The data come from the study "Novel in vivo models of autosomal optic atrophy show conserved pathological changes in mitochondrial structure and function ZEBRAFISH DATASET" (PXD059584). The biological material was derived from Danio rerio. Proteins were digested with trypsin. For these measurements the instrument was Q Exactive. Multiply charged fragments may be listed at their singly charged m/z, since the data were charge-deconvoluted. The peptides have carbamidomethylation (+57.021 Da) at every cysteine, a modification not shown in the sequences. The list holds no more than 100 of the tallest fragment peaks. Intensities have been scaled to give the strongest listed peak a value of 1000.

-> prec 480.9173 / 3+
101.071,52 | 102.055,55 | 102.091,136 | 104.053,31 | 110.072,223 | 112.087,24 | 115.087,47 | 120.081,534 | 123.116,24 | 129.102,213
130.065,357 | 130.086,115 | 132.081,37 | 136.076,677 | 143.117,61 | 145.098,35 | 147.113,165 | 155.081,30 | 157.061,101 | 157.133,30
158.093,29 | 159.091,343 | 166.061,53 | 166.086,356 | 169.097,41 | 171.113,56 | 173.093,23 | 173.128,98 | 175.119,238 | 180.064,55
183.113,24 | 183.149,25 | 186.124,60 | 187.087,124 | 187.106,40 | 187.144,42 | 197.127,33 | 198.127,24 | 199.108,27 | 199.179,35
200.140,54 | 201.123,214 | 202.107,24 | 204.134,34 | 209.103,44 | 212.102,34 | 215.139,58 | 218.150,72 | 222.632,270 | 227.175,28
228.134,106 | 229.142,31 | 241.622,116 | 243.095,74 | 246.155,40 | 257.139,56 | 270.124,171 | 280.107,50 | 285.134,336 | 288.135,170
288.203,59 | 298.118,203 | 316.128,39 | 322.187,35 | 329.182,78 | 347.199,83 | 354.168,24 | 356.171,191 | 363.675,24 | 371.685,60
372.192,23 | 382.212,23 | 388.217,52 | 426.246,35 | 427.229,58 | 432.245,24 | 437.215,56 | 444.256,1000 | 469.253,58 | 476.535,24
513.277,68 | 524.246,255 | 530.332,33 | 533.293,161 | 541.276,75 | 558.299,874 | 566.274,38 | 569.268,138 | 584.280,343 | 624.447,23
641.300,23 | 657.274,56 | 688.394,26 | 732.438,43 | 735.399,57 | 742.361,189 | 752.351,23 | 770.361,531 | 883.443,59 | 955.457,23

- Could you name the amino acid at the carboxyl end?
  Arginine, symbol R.

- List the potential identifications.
  FHALDWINPTAR
Posterior probability: 99%

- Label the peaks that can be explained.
  110.072: imm. H, 112.087: imm. R-NH3, 120.081: imm. F, 145.098: int. TA-CO, 155.081: int. TA-H2O, 158.093: y1-NH3+, 159.091: imm. W, 171.113: int. PT-CO, 173.093: int. TA, 175.119: y1+, 199.108: int. PT, 200.140: int. IN-CO, 209.103: int. HA, 212.102: int. NP, 222.632: y4++, 228.134: int. IN, 246.155: y2+, 257.139: a2+, 285.134: b2+, 322.187: int. HAL, 347.199: y3+, 356.171: b3+, 426.246: y4-H2O+, 427.229: y4-NH3+, 437.215: int. HALD, 444.256: y4+, 469.253: b4+, 541.276: y5-NH3+, 558.299: y5+, 566.274: b5-H2O+, 584.280: b5+, 742.361: a6+, 752.351: b6-H2O+, 770.361: b6+, 883.443: b7+, 955.457: y8-NH3+